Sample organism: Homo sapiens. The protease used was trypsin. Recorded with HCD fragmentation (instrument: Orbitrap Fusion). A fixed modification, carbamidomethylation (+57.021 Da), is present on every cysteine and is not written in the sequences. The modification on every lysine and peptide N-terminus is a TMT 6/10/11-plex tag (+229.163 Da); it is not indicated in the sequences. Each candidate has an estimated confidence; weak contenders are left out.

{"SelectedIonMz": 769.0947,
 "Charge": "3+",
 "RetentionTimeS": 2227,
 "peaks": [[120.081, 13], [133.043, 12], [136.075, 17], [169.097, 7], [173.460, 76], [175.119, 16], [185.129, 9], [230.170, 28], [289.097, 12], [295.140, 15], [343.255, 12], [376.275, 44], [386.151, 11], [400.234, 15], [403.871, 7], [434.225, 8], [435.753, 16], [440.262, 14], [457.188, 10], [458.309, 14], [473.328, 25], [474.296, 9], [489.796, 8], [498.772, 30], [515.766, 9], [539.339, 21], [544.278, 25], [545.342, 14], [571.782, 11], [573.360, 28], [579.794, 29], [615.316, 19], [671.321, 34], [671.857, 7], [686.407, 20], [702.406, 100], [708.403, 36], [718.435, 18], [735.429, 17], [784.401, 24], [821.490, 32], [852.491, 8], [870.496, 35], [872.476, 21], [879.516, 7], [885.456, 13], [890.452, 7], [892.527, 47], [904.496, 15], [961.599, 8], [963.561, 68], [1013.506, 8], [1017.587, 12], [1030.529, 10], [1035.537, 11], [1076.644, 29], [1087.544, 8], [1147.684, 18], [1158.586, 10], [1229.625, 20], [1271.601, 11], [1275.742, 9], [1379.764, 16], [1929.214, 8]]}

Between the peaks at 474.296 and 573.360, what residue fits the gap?
The gap amounts to 99.064; the matching residue is valine (V) at residue mass 99.068.

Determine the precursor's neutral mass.
With 1.00728 as the proton mass, (m/z − 1.00728) × 3 = 2304.262 Da.

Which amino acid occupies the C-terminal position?
Arginine [R].

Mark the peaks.
y1+ +R 175.119
y4+ +GLL 458.309
y5+ +S 545.342
y6+ +Y 708.403
y7+ +I 821.490
y8+ +A 892.527
y9+ +A 963.561
y10+ +L 1076.644
y11+ +A 1147.684
y13+ +GA 1275.742
b2+ +ML 474.296
b3+ +V 573.360
b4+ +E 702.406
b6+ +PA 870.496
b7+ +C 1030.529
b8+ +G 1087.544
b9+ +A 1158.586
b10+ +A 1229.625
b6-H2O+ 852.491
int. PA 169.097
int. AL 185.129
int. ACG 289.097
int. PACG 386.151
int. PACGA 457.188
Imm-C(cam) 133.043
Imm-Y 136.075
tag ion 230.170

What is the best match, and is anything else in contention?
MLVEPACGAALAAIYSGLLR
Assignment confidence: secure
Probably co-isolated: NPDDITQEECGEFYK (3+), giving y1+ 376.275, y2+ 539.339, b4+ 671.321, y3+ 686.407, b5+ 784.401, y5+ 872.476, b6+ 885.456, b7+ 1013.506, b9+ 1271.601